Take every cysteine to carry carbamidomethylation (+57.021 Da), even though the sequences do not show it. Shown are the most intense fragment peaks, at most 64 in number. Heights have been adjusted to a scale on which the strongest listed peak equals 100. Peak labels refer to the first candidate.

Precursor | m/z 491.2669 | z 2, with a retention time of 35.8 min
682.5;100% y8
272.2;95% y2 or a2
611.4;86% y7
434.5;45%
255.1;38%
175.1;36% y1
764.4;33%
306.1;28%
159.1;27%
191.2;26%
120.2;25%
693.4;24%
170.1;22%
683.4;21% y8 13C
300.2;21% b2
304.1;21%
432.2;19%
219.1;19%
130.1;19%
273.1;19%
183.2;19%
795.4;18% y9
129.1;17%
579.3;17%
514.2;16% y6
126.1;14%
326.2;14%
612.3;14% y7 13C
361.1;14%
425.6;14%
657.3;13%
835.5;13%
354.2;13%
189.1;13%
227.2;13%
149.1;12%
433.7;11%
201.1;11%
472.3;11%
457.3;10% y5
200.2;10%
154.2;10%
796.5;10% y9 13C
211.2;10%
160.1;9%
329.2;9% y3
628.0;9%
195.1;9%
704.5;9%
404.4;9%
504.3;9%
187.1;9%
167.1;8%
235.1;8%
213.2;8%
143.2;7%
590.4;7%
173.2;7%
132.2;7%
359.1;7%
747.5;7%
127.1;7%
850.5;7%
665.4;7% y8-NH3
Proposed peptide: WIAPGGAGPR (99%)
Modified residues: none
Precursor mass error: +0.0 ppm
Cleavages seen: 7 of 9
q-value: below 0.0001
Source protein: Aromatic amino acid aminotransferase (pat, A0R5X8)
Location: 347-356
Neutral mass: 980.519 Da

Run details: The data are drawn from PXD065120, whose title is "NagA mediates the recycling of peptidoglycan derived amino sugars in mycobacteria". The biological source of the sample is Mycolicibacterium smegmatis. The sample: material: whole cells; medium: Middlebrook 7H9; time: mid-exponential phase (OD600 0.8); genotype: wild type. The sample was digested using trypsin. The spectra were recorded on Orbitrap Fusion. The fragment scans are low resolution (about ±0.5 m/z).